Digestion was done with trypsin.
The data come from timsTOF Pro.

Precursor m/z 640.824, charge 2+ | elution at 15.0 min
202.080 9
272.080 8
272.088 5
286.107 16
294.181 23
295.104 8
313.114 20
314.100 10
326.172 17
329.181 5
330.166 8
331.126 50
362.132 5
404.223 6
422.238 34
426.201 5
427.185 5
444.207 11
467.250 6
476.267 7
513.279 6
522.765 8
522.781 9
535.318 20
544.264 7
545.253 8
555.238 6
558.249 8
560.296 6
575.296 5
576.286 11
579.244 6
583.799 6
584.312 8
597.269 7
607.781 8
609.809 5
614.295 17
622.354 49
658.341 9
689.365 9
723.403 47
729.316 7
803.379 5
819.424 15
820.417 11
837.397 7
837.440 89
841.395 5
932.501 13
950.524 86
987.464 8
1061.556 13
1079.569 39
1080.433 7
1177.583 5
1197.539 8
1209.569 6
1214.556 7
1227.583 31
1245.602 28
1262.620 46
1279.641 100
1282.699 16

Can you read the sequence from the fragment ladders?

A neutral mass of 1279.633 Da follows from the precursor at m/z 640.824 with charge 2+.

y ions: C-terminus first, starting mass water plus a proton (19.018):
y2 294.181: +275.163 = a gap, perhaps F + K
y3 422.238: +128.057 = Q
y4 535.318: +113.080 = L/I
y5 622.354: +87.036 = S
y6 723.403: +101.049 = T
y7 837.440: +114.037 = N
y8 950.524: +113.084 = L/I
y9 1079.569: +129.045 = E
From the end of the y ladder to the whole peptide (MH+): 201.07 = a gap, perhaps N + S

With a proton (1.007) as the starting point, the b ladder from the N-terminus reads:
b2 202.080: +201.073 = a gap, perhaps N + S
b3 331.126: +129.046 = E
b4 444.207: +113.081 = L/I
b5 558.249: +114.042 = N
b? 987.464: +429.215 = a gap of unknown composition
Going from the last b ion to the whole peptide (MH+ minus water): 275.17 = a gap, perhaps F + K

The steps fix (201.073 Da)ELNTSLQ(275.163 Da), where a mass stands for residues that they leave open. Any L could be I.

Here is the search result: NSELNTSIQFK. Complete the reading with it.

The gap of 201.073 is NS, calculated 201.075.
The gap of 275.163 is FK, calculated 275.163.
The peptide's calculated mass is 1279.641 Da.

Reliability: 0.99
Labelled peaks:
b2: 202.080
y2: 294.181
b3-H2O: 313.114
b3-NH3: 314.100
int LNT: 329.181
int SEL: 330.166
b3: 331.126
y3: 422.238
b4-H2O: 426.201
b4-NH3: 427.185
b4: 444.207
y8-NH3^2: 467.250
y4: 535.318
b5: 558.249
y10-NH3^2: 575.296
y10^2: 583.799
y5: 622.354
y6: 723.403
b7-NH3: 729.316
y7-H2O: 819.424
y7-NH3: 820.417
y7: 837.440
b8-H2O: 841.395
y8-H2O: 932.501
y8: 950.524
b9: 987.464
y9-H2O: 1061.556
y9: 1079.569